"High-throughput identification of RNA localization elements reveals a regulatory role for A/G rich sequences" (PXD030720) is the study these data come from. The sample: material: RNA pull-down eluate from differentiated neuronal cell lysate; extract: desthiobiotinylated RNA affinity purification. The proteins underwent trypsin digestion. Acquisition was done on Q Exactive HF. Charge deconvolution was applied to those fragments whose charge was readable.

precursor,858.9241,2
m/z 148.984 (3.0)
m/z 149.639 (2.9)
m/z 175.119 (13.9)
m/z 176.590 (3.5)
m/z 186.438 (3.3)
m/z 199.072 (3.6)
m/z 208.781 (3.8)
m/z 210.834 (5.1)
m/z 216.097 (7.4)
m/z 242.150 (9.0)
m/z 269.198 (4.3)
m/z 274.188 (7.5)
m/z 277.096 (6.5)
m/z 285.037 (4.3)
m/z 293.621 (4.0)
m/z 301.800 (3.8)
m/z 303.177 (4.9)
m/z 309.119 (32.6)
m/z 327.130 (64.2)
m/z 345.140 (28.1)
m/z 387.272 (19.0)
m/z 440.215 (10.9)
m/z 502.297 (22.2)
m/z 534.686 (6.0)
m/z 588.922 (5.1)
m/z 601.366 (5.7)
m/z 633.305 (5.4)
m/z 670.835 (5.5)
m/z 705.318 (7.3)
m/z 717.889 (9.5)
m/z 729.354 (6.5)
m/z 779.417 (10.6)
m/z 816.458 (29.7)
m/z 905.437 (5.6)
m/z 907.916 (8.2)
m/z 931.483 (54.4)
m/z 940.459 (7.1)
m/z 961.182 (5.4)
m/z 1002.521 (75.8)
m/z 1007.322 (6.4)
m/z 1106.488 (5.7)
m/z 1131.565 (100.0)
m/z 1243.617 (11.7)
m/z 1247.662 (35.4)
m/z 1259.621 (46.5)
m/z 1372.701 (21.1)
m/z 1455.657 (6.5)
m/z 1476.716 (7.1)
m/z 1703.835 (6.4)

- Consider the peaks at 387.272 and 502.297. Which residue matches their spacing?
  Here the gap is 115.025, a match for aspartate (D) with its residue mass of 115.027.

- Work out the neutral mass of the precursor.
  Mass (neutral) 1715.834 Da, computed as (m/z − 1.00728) × 2.

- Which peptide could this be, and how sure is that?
  ESQLQEADSQVDLVR 99%

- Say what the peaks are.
  y1+ (175.119); b2-H2O+ (199.072); int. SQ (216.097); int. QL (242.150); y2+ (274.188); b3-H2O+ (327.130); b3+ (345.140); y3+ (387.272); b4-H2O+ (440.215); y4+ (502.297); y5+ (601.366); y7+ (816.458); y8+ (931.483); y9+ (1002.521); y10+ (1131.565); y11+ (1259.621); y12+ (1372.701)